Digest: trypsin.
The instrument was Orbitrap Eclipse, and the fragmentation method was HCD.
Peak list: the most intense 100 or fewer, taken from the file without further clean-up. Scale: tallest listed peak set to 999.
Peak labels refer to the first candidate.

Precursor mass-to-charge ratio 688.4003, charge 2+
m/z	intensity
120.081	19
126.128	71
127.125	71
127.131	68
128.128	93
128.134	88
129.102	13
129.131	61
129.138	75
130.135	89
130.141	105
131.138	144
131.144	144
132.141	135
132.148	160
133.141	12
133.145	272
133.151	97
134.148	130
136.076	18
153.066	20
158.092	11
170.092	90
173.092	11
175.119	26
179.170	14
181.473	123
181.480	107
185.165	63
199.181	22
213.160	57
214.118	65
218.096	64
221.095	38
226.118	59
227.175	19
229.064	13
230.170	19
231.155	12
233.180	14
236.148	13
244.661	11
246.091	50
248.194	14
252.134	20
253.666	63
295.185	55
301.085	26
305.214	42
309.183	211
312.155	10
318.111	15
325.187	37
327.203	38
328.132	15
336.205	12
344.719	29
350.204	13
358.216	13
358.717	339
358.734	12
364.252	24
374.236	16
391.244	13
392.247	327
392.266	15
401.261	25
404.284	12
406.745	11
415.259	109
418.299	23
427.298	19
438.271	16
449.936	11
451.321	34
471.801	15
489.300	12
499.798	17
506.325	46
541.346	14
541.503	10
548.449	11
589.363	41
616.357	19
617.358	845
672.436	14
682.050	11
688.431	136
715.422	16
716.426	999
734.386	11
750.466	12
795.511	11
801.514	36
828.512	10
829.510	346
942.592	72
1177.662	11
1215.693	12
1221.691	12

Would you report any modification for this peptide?
Yes, list a TMTpro tag on the N-terminus.

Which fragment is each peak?
y2: 221.095
b1: 392.247
b2: 489.300
b3: 617.358
b4: 716.426
b5: 829.510
b6: 942.592
y3-NH3: 318.111
a1: 364.252
a3: 589.363
a4: 688.431
a5: 801.514
VI-CO internal: 185.165
IL-CO internal: 199.181
VI internal: 213.160
VN internal: 214.118
NM-CO internal: 218.096
PQ internal: 226.118
IL internal: 227.175
NM internal: 246.091
PQV internal: 325.187
LVN internal: 327.203
PQVI internal: 438.271
intact tag: 305.214
reporter: 126.128
reporter: 127.125
reporter: 127.131
reporter: 128.128
reporter: 128.134
reporter: 129.131
reporter: 129.138
reporter: 130.135
reporter: 130.141
reporter: 131.138
reporter: 131.144
reporter: 132.141
reporter: 132.148
reporter: 133.141
reporter: 133.145
reporter: 133.151
reporter: 134.148

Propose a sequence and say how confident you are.
(+304.21)-SPQVILVNMA
Confidence: 99%
Lower-ranked matches: n/a

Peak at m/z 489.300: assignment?
Peak m/z 489.300 -> b2: the first 2 residues (SP), charge 1+.

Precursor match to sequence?
Since the calculated m/z is 688.4006, the error works out to -0.4 ppm.

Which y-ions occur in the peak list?
y2.

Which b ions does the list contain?
b1, b2, b3, b4, b5 and b6.